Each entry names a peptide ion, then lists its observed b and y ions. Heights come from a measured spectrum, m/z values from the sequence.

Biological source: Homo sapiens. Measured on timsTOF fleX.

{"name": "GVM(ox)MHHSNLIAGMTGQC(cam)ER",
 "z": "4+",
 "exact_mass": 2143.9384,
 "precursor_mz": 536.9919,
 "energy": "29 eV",
 "mz_values": [572.232, 604.289, 649.272, 910.366, 1009.419, 1023.450],
 "intensity_values": [69, 100, 16, 16, 38, 44],
 "ann": ["b5", "b11^2", "y5", "b8", "y9", "b9"]}

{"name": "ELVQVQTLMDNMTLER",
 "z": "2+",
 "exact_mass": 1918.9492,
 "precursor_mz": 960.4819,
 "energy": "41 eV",
 "mz_values": [763.377, 878.404, 911.520, 1009.444, 1042.560, 1122.528, 1157.587, 1223.576],
 "intensity_values": [81, 19, 36, 71, 53, 100, 41, 47],
 "ann": ["y6", "y7", "b8", "y8", "b9", "y9", "b10", "y10"]}

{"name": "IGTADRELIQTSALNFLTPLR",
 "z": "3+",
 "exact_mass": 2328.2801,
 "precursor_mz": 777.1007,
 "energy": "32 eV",
 "mz_values": [860.499, 865.957, 922.499, 969.536, 973.023, 973.583, 1029.571, 1044.620, 1078.092, 1080.095, 1097.595, 1108.605, 1131.652],
 "intensity_values": [55, 17, 65, 16, 96, 91, 58, 13, 61, 36, 100, 55, 49],
 "ann": ["y7", "b16^2", "b17^2", "b9", "b18^2", "y8", "y18^2", "y9", "b20^2", "y19^2", "b10", "y20^2", "y10"]}

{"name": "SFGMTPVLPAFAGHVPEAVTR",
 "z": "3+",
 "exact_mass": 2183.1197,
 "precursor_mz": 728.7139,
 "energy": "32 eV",
 "mz_values": [830.962, 881.486, 908.495, 947.006, 965.516, 975.517, 1036.553, 1148.581],
 "intensity_values": [36, 44, 12, 36, 57, 100, 57, 20],
 "ann": ["y16^2", "y17^2", "y8", "y18^2", "y9", "y19^2", "y10", "b11"]}